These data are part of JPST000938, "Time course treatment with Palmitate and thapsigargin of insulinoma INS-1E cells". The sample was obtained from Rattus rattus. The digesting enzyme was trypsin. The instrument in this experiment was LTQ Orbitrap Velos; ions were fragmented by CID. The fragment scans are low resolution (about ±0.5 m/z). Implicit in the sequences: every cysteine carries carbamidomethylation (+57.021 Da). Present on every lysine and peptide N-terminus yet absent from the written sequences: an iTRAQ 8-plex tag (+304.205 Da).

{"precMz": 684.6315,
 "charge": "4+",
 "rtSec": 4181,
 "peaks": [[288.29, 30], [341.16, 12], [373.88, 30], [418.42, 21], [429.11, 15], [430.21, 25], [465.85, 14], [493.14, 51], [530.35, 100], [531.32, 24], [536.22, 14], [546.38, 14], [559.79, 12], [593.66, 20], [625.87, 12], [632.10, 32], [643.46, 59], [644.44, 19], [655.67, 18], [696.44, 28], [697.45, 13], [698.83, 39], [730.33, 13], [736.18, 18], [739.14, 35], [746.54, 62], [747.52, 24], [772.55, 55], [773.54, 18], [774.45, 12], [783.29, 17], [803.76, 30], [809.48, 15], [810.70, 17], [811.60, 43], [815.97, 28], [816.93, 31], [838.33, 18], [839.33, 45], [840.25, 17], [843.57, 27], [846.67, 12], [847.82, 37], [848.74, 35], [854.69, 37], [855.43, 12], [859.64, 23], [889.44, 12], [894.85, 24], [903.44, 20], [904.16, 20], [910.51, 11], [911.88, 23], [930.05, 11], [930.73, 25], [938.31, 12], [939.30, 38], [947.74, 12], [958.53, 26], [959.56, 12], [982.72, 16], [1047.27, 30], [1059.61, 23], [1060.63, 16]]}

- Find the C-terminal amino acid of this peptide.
  Arginine [R].

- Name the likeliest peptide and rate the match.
  LQEALANKEATDAELNQLR
Match probability: 0.99
Other possibilities: none found

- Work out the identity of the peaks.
    288.29 y2
  418.42 b1
  530.35 y4
  531.32 y4 13C
  546.38 b2
  643.46 y5
  644.44 y5 13C
  739.14 b8++
  746.54 b4
  747.52 b4 13C
  772.55 y6
  773.54 y6 13C
  803.76 b9++
  839.33 b10++
  843.57 y7
  846.67 y12++
  859.64 b5
  939.30 y14++
  958.53 y8
  959.56 y8 13C
  982.72 b13++
  1047.27 b14++
  1059.61 y9
  1060.63 y9 13C